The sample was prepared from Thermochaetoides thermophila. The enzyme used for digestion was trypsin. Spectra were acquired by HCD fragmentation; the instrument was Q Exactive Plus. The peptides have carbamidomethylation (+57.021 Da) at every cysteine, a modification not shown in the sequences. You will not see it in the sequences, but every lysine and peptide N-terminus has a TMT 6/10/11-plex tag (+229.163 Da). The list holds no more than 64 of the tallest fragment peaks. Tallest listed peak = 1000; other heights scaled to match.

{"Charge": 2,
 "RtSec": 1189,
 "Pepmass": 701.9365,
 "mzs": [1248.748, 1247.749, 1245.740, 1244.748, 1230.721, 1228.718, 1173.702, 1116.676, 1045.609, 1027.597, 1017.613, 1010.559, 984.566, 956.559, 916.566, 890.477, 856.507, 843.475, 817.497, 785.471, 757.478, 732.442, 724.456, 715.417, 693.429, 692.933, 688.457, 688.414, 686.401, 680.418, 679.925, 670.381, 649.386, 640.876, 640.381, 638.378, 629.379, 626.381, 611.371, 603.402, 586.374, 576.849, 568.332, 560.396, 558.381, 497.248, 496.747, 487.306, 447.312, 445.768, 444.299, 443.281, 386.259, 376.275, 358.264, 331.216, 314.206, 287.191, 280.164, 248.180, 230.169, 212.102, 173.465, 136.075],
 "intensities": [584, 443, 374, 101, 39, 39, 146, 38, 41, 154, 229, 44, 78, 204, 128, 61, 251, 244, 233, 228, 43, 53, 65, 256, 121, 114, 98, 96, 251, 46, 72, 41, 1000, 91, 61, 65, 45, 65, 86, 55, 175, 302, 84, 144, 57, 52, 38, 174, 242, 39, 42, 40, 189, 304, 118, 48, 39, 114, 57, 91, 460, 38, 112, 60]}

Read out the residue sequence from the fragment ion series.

The precursor sits at m/z 701.9365 with charge 2+, so the neutral mass is 1401.858 Da.

The y ions, taken from the C-terminus, build up from water plus a proton (19.018):
y1 376.275: +357.257 = K(+229.16)
y2 447.312: +71.037 = A
y3 560.396: +113.084 = L/I
y4 688.457: +128.061 = Q
y5 817.497: +129.040 = E
y6 916.566: +99.069 = V
y7 1017.613: +101.047 = T
y8 1116.676: +99.063 = V
Subtracting the last y ion from MH+: 286.19 = G with the terminal +229.16

b ladder from the N-terminus, baseline proton = 1.007:
b1 287.191: +286.184 = G with the terminal +229.16
b2 386.259: +99.068 = V
b3 487.306: +101.047 = T
b4 586.374: +99.068 = V
b5 715.417: +129.043 = E
b6 843.475: +128.058 = Q
b7 956.559: +113.084 = L/I
b8 1027.597: +71.038 = A
Subtracting water and the last b ion from MH+: 357.26 = K(+229.16)

The matched sequence, GVTVEQLAK, has a theoretical mass of 1401.860 Da. Caveat: nothing in these steps tells L from I.

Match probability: 99%
Assignments: 230.169 (intact tag), 287.191 (b1), 358.264 (a2), 376.275 (y1), 386.259 (b2), 447.312 (y2), 487.306 (b3), 558.381 (a4), 560.396 (y3), 586.374 (b4), 688.457 (y4), 692.933 (p-H2O 2+), 693.429 (p-NH3 2+), 715.417 (b5), 817.497 (y5), 843.475 (b6), 916.566 (y6), 956.559 (b7), 1017.613 (y7), 1027.597 (b8), 1116.676 (y8)